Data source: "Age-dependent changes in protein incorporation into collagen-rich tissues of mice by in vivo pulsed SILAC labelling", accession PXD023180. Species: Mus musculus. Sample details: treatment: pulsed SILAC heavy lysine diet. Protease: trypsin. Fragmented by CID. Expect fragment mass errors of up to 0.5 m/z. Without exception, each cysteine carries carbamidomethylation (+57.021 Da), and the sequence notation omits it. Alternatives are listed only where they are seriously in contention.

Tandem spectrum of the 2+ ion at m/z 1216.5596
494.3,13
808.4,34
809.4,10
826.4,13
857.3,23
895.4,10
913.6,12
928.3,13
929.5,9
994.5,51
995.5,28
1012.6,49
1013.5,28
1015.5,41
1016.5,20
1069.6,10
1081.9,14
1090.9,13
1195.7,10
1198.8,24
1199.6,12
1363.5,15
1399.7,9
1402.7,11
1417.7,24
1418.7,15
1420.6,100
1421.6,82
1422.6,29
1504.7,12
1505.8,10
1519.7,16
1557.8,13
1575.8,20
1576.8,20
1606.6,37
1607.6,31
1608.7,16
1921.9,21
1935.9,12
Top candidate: GGGGLGLGSGLSVGGSGFSAGSSQGGMSF
Probability correct: 0.90
Modifications: none; Chemical formula: C101H158N30O38S; Explained intensity: 84%; Cleavages seen: 7 of 28; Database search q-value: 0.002; From protein: Keratin, type II cytoskeletal 5 (Krt5, Q922U2); Species: Mus musculus; Observed mass: 2431.105 Da
Interpreted peaks:
494.3,13 b(7)-H2O
808.4,34 b(11)-H2O
809.4,10 b(11)-H2O 13C
826.4,13 b(11)
857.3,23 y(9)
895.4,10 b(12)-H2O
913.6,12 b(12)
928.3,13 y(10)
929.5,9 y(10) 13C
994.5,51 b(13)-H2O
995.5,28 b(13)-H2O 13C
1012.6,49 b(13)
1013.5,28 b(13) 13C
1015.5,41 y(11)
1016.5,20 y(11) 13C
1069.6,10 b(14)
1081.9,14 ?
1090.9,13 ?
1195.7,10 b(16)-H2O
1198.8,24 ?
1199.6,12 ?
1363.5,15 y(15)
1399.7,9 b(18)-H2O
1402.7,11 ?
1417.7,24 b(18)
1418.7,15 b(18) 13C
1420.6,100 y(16)
1421.6,82 y(16) 13C
1422.6,29 ?
1504.7,12 b(19)
1505.8,10 b(19) 13C
1519.7,16 y(17)
1557.8,13 b(20)-H2O
1575.8,20 b(20)
1576.8,20 b(20) 13C
1606.6,37 y(18)
1607.6,31 y(18) 13C
1608.7,16 ?
1921.9,21 ?
1935.9,12 ?